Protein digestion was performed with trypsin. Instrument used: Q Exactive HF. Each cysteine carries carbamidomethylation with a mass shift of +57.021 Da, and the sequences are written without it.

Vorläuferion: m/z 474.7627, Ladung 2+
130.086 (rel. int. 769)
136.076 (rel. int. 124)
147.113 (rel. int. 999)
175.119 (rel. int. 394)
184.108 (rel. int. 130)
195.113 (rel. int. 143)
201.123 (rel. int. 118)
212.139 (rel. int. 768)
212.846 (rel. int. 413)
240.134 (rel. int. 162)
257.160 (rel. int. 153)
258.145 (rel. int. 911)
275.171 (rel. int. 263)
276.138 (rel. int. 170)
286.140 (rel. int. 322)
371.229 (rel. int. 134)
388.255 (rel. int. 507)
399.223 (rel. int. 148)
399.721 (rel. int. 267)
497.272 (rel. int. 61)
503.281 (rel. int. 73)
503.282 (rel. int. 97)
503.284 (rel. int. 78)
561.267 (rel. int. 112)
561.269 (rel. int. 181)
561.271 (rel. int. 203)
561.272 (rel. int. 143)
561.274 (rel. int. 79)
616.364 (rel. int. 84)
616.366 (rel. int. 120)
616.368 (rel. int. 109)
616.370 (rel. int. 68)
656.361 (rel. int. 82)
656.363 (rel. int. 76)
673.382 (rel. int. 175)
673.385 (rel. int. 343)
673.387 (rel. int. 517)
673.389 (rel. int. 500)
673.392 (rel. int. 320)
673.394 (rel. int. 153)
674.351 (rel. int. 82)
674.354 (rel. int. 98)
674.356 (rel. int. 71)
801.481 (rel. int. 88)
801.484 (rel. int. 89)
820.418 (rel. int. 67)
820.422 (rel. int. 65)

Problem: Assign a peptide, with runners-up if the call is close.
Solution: M[Oxidation]KGLDIQK [0.99]

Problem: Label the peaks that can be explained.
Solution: 147.113 (y1); 275.171 (y2); 388.255 (y3); 503.282 (y4); 616.366 (y5); 673.387 (y6); 801.484 (y7); 276.138 (b2); 561.271 (b5); 674.354 (b6); 130.086 (y1-NH3); 257.160 (y2-H2O); 258.145 (y2-NH3); 371.229 (y3-NH3); 656.361 (y6-NH3); 212.139 (b2-CH4SO); 497.272 (b5-CH4SO); 286.140 (int GLD); 399.223 (int GLDI)

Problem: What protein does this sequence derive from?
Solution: Beta-lactoglobulin (LGB, P02754, Bos taurus), residues 23 to 30.

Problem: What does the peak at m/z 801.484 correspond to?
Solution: Ion: y7. m/z: 801.484. Corresponds to the last 7 residues (KGLDIQK), charge 1+.

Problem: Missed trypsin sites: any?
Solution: missed=1; after K2.